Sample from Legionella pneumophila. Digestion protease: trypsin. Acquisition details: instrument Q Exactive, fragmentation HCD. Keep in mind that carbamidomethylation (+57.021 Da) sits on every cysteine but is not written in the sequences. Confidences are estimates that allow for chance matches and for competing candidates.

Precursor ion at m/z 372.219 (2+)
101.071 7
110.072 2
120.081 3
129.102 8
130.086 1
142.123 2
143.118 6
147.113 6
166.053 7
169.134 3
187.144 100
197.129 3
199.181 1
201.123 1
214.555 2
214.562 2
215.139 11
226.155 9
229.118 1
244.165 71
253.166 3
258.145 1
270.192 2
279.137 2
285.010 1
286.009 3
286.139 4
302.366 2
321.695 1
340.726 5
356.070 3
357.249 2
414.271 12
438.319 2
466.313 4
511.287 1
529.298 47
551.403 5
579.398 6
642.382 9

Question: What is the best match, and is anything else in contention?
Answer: TLDGLPK 0.99

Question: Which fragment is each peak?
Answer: 147.113 y(1), 244.165 y(2), 357.249 y(3), 414.271 y(4), 529.298 y(5), 642.382 y(6), 321.695 y(6)^2+, 215.139 b(2), 129.102 y(1)-H2O, 130.086 y(1)-NH3, 226.155 y(2)-H2O, 511.287 y(5)-H2O, 197.129 b(2)-H2O, 187.144 a(2), 201.123 int LD-CO, 229.118 int LD, 286.139 int LDG

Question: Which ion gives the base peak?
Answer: m/z 187.144 is due to a(2), that is, the first 2 residues (TL), charge 1+, minus CO.

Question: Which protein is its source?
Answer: ABC transporter permease (I8Y58_001056, A0AAN5KQD3), residues 27 to 33 (shared; other genes: 1).

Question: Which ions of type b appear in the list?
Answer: b2.

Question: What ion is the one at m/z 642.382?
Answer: That peak, m/z 642.382, is y(6): the last 6 residues (LDGLPK), charge 1+.